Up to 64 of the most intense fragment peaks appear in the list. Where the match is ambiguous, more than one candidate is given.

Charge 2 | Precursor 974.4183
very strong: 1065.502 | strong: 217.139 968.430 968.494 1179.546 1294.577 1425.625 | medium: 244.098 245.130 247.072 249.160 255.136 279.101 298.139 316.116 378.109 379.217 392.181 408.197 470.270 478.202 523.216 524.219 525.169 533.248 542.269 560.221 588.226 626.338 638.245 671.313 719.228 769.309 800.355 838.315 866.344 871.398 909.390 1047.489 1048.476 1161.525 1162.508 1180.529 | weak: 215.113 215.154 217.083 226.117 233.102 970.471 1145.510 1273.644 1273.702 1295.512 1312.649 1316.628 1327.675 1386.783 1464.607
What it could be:
1. MLYDMDNPPAEEYFGR	0.99
Modifications: none
Formula: C86H122N20O28S2
Theoretical neutral mass: 1946.8179 Da
Intensity explained: 66%
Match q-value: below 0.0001
Fragment ions: {"y4": 542.269, "y5": 671.313, "y6": 800.355, "y7": 871.398, "y8": 968.430, "y9": 1065.502, "y9++": 533.248, "y10": 1179.546, "y11": 1294.577, "y12": 1425.625, "b2": 245.130, "b3": 408.197, "b4": 523.216, "y2-NH3": 215.113, "y9-H2O": 1047.489, "y9-NH3": 1048.476, "y10-H2O": 1161.525, "y10-NH3": 1162.508, "a2": 217.139, "int. DM": 247.072, "int. PAE": 298.139, "int. LYD": 392.181}

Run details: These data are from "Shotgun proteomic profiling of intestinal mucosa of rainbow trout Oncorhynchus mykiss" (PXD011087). Sampled organism(s): Oncorhynchus mykiss. Posterior intestinal mucosa scraped, pooled from 3 fish, lysed in urea/thiourea/CHAPS buffer, FASP digestion with trypsin/Lys-C, iRT peptides spiked; microflow C18 LC on TripleTOF 5600+, information-dependent acquisition (Top-40) for library, SWATH for quantification. The sample: material: posterior intestinal mucosa; treatment: mock exposure (sterile tryptic soya broth); time: 3 days post exposure; extract: FASP tryptic digest. The peptides come from proteins digested with trypsin. Mass spectrometer used: TripleTOF 5600.